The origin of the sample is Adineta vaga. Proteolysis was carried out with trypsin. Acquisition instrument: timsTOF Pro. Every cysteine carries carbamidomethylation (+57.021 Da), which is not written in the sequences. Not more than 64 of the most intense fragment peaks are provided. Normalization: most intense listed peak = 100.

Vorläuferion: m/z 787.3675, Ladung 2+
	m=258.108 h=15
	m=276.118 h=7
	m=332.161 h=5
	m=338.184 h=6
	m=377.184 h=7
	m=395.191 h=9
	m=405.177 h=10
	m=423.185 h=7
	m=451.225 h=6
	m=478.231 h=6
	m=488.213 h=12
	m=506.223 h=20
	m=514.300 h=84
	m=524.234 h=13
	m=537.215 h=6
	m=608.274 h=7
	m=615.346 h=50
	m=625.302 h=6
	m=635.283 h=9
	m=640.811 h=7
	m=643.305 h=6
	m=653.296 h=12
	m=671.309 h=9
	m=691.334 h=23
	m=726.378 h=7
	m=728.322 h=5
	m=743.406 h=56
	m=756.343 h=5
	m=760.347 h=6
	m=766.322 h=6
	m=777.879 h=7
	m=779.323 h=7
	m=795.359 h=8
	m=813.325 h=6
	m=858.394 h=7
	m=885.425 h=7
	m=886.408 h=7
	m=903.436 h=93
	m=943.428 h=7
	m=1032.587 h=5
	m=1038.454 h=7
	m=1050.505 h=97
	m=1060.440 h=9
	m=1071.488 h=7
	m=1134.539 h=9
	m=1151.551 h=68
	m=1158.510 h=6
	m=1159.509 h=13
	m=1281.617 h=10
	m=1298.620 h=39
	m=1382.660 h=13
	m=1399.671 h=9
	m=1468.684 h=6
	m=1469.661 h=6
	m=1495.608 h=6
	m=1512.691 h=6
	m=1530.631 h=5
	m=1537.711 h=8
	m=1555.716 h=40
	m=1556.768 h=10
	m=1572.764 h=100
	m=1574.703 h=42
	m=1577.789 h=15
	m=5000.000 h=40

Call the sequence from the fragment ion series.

The precursor, m/z 787.3675 with charge state 2+, has neutral mass 1572.720 Da.

Series: y; read from: C-terminus; start: water plus a proton (19.018):
y? 514.300: +495.282 = unidentified residues
y? 615.346: +101.046 = T
y? 743.406: +128.060 = Q
y? 903.436: +160.030 = C(+57.02)
y? 1050.505: +147.069 = F
y? 1151.551: +101.046 = T
y? 1298.620: +147.069 = F
y? 1399.671: +101.051 = T
The gap from the last y ion to the whole peptide (MH+) is 174.06, which corresponds to possibly S + S

b series from the N-terminal end, starting value H+ (1.007):
b? 276.118: +275.111 = a gap consistent with F + Q, or K + M(+15.99), or M(+15.99) + Q
b? 423.185: +147.067 = F
b? 524.234: +101.049 = T
b? 671.309: +147.075 = F
b? 1060.440: +389.131 = unidentified residues
From the last b ion up to MH+ less water: 495.28 = unidentified residues

Combined: [174.06 Da]TFTFCQT[495.282 Da]. These steps give only the mass of each gap.

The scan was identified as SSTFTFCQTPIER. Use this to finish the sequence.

174.06 Da is SS, whose residues add up to 174.064.
495.282 Da is PIER, whose residues add up to 495.281.
The whole peptide comes to 1572.724 Da, against 1572.720 measured.

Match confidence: secure, 99%
Matched peaks: 1050.505: y8, 903.436: y7, 514.300: y4, 1151.551: y9, 743.406: y6, 615.346: y5, 1298.620: y10, 691.334: y11-18^2, 506.223: b5-18, 258.108: b3-18, 524.234: b5, 653.296: b6-18, 405.177: b4-18, 1060.440: b9, 671.309: b6, 1399.671: y11, 395.191: a4, 885.425: y7-18, 276.118: b3, 423.185: b4, 726.378: y6-17, 886.408: y7-17, 640.811: y10-18^2, 643.305: a6, 537.215: internal-TFCQ, 1468.684: y12-18, 813.325: b7-18, 1469.661: y12-17